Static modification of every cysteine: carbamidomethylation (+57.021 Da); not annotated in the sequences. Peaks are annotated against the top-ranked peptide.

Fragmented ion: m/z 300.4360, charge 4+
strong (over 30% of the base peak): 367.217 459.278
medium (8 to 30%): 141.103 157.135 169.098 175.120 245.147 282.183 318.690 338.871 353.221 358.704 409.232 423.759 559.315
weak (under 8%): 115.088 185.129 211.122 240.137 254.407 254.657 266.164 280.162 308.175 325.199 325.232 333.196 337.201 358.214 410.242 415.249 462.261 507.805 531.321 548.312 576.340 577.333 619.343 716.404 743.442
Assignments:
  175.120 y_1+
  409.232 y_3+
  318.690 y_5++
  367.217 y_6++
  245.147 y_6+++
  423.759 y_7++
  459.278 y_8++
  507.805 y_9++
  338.871 y_9+++
  254.407 y_9++++
  185.129 b_2+
  282.183 b_3+
  353.221 b_4+
  548.312 y_4-NH3+
  619.343 y_5-NH3+
  716.404 y_6-NH3+
  358.704 y_6-NH3++
  415.249 y_7-NH3++
  157.135 a_2+
  141.103 internal-AP-CO
  169.098 internal-AP
  240.137 internal-APA
  325.199 internal-PAR
  462.261 internal-ARPH
  559.315 internal-PARPH
  254.657 y_9++++ iso1
Interpretation: LAPALPARPHR (very high)
Elemental formula: C54H91N19O12
Precursor error: +4.5 ppm
Share of listed intensity explained: 91%
Bond coverage: 7 of 10
Measured neutral mass: 1197.715 Da
Residues whose order the peaks leave open: L1-A2, A7-R8, P9-H10

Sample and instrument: The sample was obtained from Homo sapiens. The digest was prepared with trypsin. Frag. method: HCD.